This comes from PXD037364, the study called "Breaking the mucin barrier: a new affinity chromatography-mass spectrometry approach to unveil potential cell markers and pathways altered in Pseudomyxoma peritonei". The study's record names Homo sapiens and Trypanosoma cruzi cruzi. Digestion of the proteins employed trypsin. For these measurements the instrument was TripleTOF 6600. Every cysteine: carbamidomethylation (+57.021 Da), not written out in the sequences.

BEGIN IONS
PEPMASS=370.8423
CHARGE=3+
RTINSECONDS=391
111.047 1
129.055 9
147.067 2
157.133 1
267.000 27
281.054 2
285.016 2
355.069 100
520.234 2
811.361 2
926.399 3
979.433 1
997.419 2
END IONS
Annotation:
ion	m/z
a2	157.13
y5	520.23
y8	811.36
y9	926.40
y10-H2O	979.43
y10	997.42
Top hit: LADGPHGCAGR
Chance of being right: 0.90
Modified residues: only the fixed ones; Molecular formula: C44H71N17O15S; Theoretical neutral mass: 1109.5036 Da; Error: +1.3 ppm; Intensity explained: 7%; From protein: Soluble scavenger receptor cysteine-rich domain-containing protein SSC5D (SSC5D, A1L4H1); Species: Homo sapiens; Observed mass: 1109.505 Da; Order taken from the database: G4-H6, G7-R11